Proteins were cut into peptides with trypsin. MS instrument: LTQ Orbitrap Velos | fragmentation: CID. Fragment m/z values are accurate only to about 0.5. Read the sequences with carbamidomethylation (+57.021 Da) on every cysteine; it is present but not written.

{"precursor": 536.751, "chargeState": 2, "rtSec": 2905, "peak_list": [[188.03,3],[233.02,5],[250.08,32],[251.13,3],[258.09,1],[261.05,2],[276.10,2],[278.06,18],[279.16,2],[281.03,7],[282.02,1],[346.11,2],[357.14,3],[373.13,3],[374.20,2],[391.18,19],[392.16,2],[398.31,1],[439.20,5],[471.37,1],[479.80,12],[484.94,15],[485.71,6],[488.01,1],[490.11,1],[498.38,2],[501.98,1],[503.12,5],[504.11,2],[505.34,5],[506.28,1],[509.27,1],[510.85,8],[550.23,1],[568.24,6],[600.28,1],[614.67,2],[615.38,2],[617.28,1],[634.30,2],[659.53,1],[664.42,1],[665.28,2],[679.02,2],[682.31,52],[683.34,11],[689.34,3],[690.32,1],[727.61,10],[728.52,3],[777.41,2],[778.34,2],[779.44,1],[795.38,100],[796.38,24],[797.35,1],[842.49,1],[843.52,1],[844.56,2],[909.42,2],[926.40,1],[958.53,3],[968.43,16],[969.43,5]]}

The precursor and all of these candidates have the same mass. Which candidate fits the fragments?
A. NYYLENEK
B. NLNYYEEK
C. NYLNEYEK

Best fit: C

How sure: very strong
Ion assignments: 250.08 [a2]; 261.05 [b2-NH3]; 278.06 [b2]; 373.13 [b3-H2O]; 391.18 [b3]; 392.16 [b3 13C]; 439.20 [y3]; 479.80 [y7++]; 505.34 [b4]; 506.28 [b4 13C]; 568.24 [y4]; 634.30 [b5]; 665.28 [y5-NH3]; 682.31 [y5]; 683.34 [y5 13C]; 795.38 [y6]; 796.38 [y6 13C]; 909.42 [b7-NH3]; 958.53 [y7]